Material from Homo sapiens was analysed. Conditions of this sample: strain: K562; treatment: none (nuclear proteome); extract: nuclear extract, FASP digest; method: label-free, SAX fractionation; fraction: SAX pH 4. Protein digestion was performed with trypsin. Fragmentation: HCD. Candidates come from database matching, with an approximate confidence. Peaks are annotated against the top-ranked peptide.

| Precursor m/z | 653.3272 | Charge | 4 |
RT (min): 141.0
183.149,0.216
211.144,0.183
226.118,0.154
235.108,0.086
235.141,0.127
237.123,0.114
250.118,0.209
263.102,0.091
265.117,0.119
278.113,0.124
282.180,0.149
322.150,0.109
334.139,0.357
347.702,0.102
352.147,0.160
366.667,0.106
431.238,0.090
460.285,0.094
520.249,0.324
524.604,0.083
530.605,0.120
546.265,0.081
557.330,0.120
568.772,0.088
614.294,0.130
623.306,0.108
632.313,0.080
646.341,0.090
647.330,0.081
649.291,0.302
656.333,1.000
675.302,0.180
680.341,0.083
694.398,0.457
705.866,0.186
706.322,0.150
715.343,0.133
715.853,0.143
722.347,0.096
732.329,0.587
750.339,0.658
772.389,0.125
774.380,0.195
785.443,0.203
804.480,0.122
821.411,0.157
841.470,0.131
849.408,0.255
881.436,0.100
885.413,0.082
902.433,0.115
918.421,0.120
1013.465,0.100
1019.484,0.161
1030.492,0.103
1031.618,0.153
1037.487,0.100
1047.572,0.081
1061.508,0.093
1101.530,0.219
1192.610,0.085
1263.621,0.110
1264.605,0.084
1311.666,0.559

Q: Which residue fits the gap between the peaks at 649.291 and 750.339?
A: The interval measures 101.048 and matches threonine (T), residue mass 101.048.

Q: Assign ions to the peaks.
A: 656.333 = y11^2, 750.339 = b6, 732.329 = b6-H2O, 1311.666 = y11, 334.139 = internal STY-H2O, 520.249 = b4, 649.291 = b5, 849.408 = b7, 1101.530 = y9, 183.149 = internal PL-CO, 774.380 = y6, 705.866 = y12^2, 211.144 = internal PL, 675.302 = y5, 1019.484 = b9-H2O, 352.147 = internal STY, 821.411 = a7, 282.180 = internal PLA, 614.294 = y21^4, 918.421 = b8-H2O, 265.117 = internal TY, 902.433 = y7, 237.123 = internal TY-CO, 366.667 = b6-H2O^2, 1030.492 = y8, 1037.487 = b9, 881.436 = y15^2, 1013.465 = y8-NH3, 722.347 = a6, 263.102 = internal FD, 431.238 = y3, 235.108 = internal FD-CO, 885.413 = y7-NH3, 546.265 = y4, 647.330 = y11-H2O^2

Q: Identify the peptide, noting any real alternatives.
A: {"RTFDETVSTYVPLAQQVEDFHK": "near certain"}
Probably co-isolated: SPHPSSALHFPTTSILPQTASTYFPHTAIR, 5+, precursor 653.34. Ions: 322.150 = b3, 460.285 = y4, 694.398 = y6, 841.470 = y7, 1061.508 = b10, 1192.610 = y10